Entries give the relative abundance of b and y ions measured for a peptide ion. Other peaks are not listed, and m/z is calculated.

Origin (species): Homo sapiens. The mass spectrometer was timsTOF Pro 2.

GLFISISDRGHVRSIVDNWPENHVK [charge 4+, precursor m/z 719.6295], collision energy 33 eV
	x=318.181 y=143 [b3]
	x=362.193 y=523 [y6++]
	x=383.240 y=246 [y3]
	x=431.265 y=305 [b4]
	x=497.283 y=131 [y4]
	x=518.297 y=168 [b5]
	x=626.326 y=420 [y5]
	x=641.849 y=280 [b12++]
	x=718.413 y=120 [b7]
	x=719.360 y=386 [y12++]
	x=723.378 y=778 [y6]
	x=797.410 y=249 [y13++]
	x=909.458 y=95 [y7]
	x=927.005 y=199 [b17++]
	x=984.026 y=999 [b18++]
	x=989.541 y=224 [b9]
	x=1023.501 y=151 [y8]
	x=1077.066 y=383 [b19++]
	x=1315.665 y=316 [b23++]

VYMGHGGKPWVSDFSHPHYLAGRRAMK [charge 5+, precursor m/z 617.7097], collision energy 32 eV
	x=263.139 y=381 [b2]
	x=394.180 y=105 [b3]
	x=533.303 y=381 [y9++]
	x=588.260 y=233 [b5]
	x=601.832 y=541 [y10++]
	x=606.803 y=389 [b11++]
	x=650.359 y=999 [y11++]
	x=702.303 y=272 [b7]
	x=707.832 y=392 [b13++]
	x=718.888 y=370 [y12++]
	x=762.404 y=378 [y13++]
	x=830.398 y=370 [b8]
	x=893.452 y=363 [y15++]
	x=936.968 y=788 [y16++]
	x=986.502 y=203 [y17++]
	x=1079.542 y=356 [y18++]
	x=1128.068 y=338 [y19++]

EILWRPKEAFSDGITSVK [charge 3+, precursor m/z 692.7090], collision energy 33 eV
	x=356.218 y=579 [b3]
	x=403.716 y=999 [y8++]
	x=604.366 y=372 [y6]
	x=635.851 y=372 [b10++]
	x=698.398 y=335 [b5]
	x=767.915 y=654 [y14++]
	x=806.425 y=973 [y8]
	x=860.954 y=951 [y15++]
	x=872.457 y=627 [b15++]
	x=915.973 y=606 [b16++]
	x=917.497 y=680 [y16++]
	x=923.546 y=266 [b7]
	x=953.494 y=244 [y9]
	x=1024.531 y=313 [y10]
	x=1153.573 y=271 [y11]
	x=1378.721 y=64 [y13]
	x=1534.822 y=239 [y14]

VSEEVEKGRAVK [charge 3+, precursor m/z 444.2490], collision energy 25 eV
	x=443.777 y=523 [y8++]
	x=445.193 y=493 [b4]
	x=530.341 y=536 [y5]
	x=543.283 y=608 [b10++]
	x=572.820 y=795 [y10++]
	x=616.336 y=999 [y11++]
	x=658.436 y=500 [y6]
	x=787.478 y=897 [y7]
	x=1015.589 y=451 [y9]
	x=1085.559 y=162 [b10]